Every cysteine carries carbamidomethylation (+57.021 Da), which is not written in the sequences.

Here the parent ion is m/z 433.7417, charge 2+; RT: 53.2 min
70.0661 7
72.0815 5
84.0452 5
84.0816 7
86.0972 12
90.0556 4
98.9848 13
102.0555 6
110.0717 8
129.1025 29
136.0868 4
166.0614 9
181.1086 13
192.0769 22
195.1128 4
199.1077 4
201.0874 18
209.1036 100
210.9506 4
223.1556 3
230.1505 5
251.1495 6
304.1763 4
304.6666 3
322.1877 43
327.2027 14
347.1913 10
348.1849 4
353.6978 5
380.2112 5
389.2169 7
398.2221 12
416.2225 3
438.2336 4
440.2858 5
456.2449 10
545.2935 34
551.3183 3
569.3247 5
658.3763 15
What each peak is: 90.0556 is y1, 347.1913 is y3, 545.2935 is y5, 658.3763 is y6, 398.2221 is y7++, 209.1036 is b2, 322.1877 is b3, 389.2169 is b7++, 201.0874 is y2-H2O, 304.1763 is b3-H2O, 380.2112 is b7-H2O++, 181.1086 is a2, 199.1077 is internal PT, 223.1556 is internal HL-CO, 230.1505 is internal TK, 251.1495 is internal HL, 327.2027 is internal PTK, 440.2858 is internal LPTK, 456.2449 is internal PTKE, 70.0661 is P immonium, 84.0452 is E-H2O immonium, 84.0816 is K-NH3 immonium, 86.0972 is L/I immonium, 102.0555 is E immonium, 110.0717 is H immonium
Interpretation: AHLPTKEA (firm)
Theoretical neutral mass: 865.4658 Da; Share of listed intensity explained: 75%; Cleavages seen: 5 of 7; Protein: Zinc finger CCCH domain-containing protein 3 (ZC3H3, Q8IXZ2); Residues the ladder does not order: P4-T5, K6-E7

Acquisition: Sample organism: Homo sapiens. Experimental condition: material: glioblastoma cell line cells. Fragmented using HCD.